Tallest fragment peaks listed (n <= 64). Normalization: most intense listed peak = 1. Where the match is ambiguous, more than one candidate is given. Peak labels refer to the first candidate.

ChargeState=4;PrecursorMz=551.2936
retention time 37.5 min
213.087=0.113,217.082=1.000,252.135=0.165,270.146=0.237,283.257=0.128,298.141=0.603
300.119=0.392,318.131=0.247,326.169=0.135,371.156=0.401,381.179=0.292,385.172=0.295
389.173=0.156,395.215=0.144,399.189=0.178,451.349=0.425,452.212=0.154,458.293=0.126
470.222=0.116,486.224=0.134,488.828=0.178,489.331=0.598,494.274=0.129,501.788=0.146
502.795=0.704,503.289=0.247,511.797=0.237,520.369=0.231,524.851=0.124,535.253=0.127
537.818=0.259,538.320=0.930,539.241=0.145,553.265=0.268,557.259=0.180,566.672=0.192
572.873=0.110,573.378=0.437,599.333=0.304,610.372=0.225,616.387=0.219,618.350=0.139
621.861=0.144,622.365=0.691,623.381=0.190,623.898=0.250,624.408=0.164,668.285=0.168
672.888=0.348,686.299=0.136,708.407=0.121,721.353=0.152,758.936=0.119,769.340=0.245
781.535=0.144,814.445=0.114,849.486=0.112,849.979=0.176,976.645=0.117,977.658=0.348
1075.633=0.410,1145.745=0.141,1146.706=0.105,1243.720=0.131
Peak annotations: 283.26 = y2, 451.35 = y4, 618.35 = y5, 1075.63 = y9, 538.32 = y9(2+), 1243.72 = y11, 622.37 = y11(2+), 672.89 = y12(2+), 708.41 = y13(2+), 758.94 = y14(2+), 217.08 = b2, 318.13 = b3, 389.17 = b4, 486.22 = b5, 557.26 = b6, 686.30 = b7, 520.37 = y5-H3PO4, 781.54 = y7-H3PO4, 977.66 = y9-H3PO4, 489.33 = y9-H3PO4(2+), 524.85 = y10-H3PO4(2+), 1145.75 = y11-H3PO4, 573.38 = y11-H3PO4(2+), 623.90 = y12-H3PO4(2+), 814.45 = y15-H2O(2+), 300.12 = b3-H2O, 371.16 = b4-H2O, 539.24 = b6-H2O, 668.29 = b7-H2O, 769.34 = b8-H2O, 252.14 = internal TAP-H2O, 270.15 = internal TAP, 298.14 = internal PAE, 326.17 = internal PVE, 399.19 = internal ETAP, 458.29 = internal PVEK[+4.0251]
Best candidate: SETAPAETATPAPVEK[+4.0251]S[+79.9663]PAK[+4.0251]K[+4.0251] (0.99)
Modified residues: a SILAC label on K16, phosphorylation on S17, a SILAC label on K20 and a SILAC label on K21
Molecular formula: C91H141[2H]12N24O36P
Calculated mass: 2201.1370 Da
Precursor mass error: +3.8 ppm
Bond coverage: 13 of 20
Protein: Histone H1.5 (H1-5, P16401)
Position in protein: 2-22
Species: Homo sapiens
Neutral mass: 2201.145 Da

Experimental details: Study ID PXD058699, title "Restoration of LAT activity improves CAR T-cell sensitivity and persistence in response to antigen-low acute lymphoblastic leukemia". Source organism: Homo sapiens. Experimental condition: strain: Jurkat (CD22BBz CAR clone) co-incubated with NALM6; material: cells; time: 15 min co-incubation; extract: phosphopeptides (TiO2 and Fe-NTA enrichment); fraction: high pH fraction 11. Peptides were produced with trypsin as the protease. Instrument = Q Exactive HF-X; fragmentation = HCD.